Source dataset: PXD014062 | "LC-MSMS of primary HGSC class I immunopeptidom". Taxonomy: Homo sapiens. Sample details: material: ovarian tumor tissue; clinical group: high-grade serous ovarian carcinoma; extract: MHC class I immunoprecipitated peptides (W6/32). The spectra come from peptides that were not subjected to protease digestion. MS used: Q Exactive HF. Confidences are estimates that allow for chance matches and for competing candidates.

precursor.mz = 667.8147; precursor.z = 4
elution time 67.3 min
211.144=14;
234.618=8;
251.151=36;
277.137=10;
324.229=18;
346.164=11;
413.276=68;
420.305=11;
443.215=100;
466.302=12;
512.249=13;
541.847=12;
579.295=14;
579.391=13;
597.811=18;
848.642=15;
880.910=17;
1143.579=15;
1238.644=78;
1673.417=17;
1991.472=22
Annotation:
346.164  y3 +PTE
443.215  y4 +P
512.249  y9++
251.151  b2 +IH
579.295  b5 +EAQ
ID: IHEAQQAMDIHFHSPAFQHPPTE
Confidence in the match: tentative, 60%
Neutral mass: 2667.230 Da